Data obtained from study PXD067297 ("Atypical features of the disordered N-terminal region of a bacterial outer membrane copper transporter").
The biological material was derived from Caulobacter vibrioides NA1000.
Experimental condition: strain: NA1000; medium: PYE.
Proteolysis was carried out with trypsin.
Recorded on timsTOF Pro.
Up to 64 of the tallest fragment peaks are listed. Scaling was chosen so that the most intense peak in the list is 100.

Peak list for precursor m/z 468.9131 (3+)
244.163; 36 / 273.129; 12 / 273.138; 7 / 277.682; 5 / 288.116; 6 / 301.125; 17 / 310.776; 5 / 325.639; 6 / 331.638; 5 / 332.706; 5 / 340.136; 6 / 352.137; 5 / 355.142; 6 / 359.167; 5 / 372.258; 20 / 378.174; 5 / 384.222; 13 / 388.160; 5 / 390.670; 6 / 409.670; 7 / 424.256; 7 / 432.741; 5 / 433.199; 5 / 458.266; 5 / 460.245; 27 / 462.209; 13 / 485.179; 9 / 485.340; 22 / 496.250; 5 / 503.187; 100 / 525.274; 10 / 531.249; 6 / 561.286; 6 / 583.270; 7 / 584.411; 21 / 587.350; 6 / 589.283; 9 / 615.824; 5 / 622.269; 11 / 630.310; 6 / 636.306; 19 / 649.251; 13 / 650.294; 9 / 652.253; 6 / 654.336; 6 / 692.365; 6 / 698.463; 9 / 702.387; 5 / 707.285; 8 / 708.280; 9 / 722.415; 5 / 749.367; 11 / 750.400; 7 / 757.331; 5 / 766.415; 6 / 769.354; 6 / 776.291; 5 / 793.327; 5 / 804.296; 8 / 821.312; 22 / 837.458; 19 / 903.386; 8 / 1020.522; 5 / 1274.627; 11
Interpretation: HYSDFGNVLKPK, confident, 99%
Molecular formula: C65H97N17O18 | Monoisotopic mass: 1403.7197 Da | Error: -1.6 ppm | Share of listed intensity explained: 44% | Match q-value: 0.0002 | Protein: TonB-dependent outer membrane receptor (CCNA_01034, A0A0H3C8G9) | Neutral mass: 1403.717 Da | Cleavage: one end was not made by the enzyme
Interpreted peaks:
244.163: y2
372.258: y3
485.340: y4
584.411: y5
698.463: y6
301.125: b2
388.160: b3
503.187: b4
707.285: b6
821.312: b7
485.179: b4-18
804.296: b7-17
273.138: a2
793.327: a7
384.222: GNVL internal